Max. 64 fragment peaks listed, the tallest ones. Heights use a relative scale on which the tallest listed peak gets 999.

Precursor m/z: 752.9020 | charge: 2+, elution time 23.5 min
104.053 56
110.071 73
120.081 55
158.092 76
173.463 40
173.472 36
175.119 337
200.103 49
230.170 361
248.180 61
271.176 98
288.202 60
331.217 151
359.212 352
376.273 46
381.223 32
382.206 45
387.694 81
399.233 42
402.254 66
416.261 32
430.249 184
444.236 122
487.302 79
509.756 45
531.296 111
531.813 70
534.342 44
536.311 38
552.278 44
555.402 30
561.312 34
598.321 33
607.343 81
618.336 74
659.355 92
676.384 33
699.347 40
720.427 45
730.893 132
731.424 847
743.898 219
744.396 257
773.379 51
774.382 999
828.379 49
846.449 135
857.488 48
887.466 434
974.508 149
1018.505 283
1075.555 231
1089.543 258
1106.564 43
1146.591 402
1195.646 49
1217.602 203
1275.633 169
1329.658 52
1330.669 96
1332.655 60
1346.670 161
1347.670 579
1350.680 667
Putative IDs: {"[+229.1629]-EATQDLMAQLR": 0.99}
Modifications: a TMT 6/10/11-plex tag on the N-terminus
Calculated monoisotopic mass: 1503.7918 Da
Error: -1.6 ppm
Intensity explained: 67%
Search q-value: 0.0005
Organism: Chaetomium thermophilum
Matched peaks: {"b5": 774.382, "y6": 731.424, "b6": 887.466, "y10": 1146.591, "whole tag": 230.170, "b1": 359.212, "y1": 175.119, "b7": 1018.505, "b8": 1089.543, "precursor-NH3++": 744.396, "y9": 1075.555, "precursor-H2O++": 743.898, "b9": 1217.602, "b2": 430.249, "a1": 331.217, "y8": 974.508, "y7": 846.449, "b3": 531.296, "y2-NH3": 271.176, "b4": 659.355, "y4": 487.302, "y1-NH3": 158.092, "y5": 618.336, "a2": 402.254, "y2": 288.202, "M immonium": 104.053, "int(AQ)": 200.103, "y3-NH3": 399.233, "y3": 416.261}

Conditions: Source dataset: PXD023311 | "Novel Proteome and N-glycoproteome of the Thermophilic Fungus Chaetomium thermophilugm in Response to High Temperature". The sample was obtained from Thermochaetoides thermophila. Sample details: strain: CGMCC 3.17990; material: mycelium; medium: CCM medium; time: 3 days growth; temperature: 30, 50 and 55 °C mixed in one TMT set; fraction: 16. The protease used was trypsin. Instrument: Q Exactive Plus, HCD.